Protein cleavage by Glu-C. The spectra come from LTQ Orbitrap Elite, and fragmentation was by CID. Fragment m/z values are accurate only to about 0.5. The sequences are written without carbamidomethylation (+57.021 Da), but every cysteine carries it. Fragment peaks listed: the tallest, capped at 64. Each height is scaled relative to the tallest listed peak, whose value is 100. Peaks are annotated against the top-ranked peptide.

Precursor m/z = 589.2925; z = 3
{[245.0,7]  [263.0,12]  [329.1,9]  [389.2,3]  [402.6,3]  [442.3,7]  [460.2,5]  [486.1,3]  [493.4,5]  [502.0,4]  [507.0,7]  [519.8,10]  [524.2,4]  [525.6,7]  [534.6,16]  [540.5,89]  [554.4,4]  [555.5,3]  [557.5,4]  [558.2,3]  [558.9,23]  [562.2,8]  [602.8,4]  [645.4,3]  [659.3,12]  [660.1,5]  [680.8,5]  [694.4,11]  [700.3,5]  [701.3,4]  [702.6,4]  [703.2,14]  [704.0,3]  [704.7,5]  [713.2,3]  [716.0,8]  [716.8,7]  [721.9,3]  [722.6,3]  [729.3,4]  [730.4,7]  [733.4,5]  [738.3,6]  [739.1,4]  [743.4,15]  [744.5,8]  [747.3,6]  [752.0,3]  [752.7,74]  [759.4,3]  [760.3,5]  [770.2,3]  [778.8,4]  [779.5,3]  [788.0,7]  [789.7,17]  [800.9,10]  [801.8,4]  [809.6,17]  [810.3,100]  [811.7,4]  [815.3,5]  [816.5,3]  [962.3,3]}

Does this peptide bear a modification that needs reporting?
No, none to report.

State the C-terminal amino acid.
It is glutamate (E).

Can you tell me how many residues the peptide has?
It has 15 residues.

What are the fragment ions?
{"263.0": "y2 +DE", "562.2": "y5 +ISV", "962.3": "y8 +DER", "789.7": "y13(2+)", "558.2": "b5", "460.2": "b8(2+) +MDD", "602.8": "b10(2+) +ER", "659.3": "b11(2+) +I", "703.2": "b12(2+) +S", "752.7": "b13(2+) +V", "810.3": "b14(2+) +D", "540.5": "b14(3+)", "743.4": "b13-18(2+)", "800.9": "b14-18(2+)"}

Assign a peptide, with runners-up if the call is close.
TSLKKMDDERISVDE
Certainty: 0.99

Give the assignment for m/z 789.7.
The peak at m/z 789.7 is the ion y13(2+), which here means the last 13 residues (LKKMDDERISVDE), charge 2+.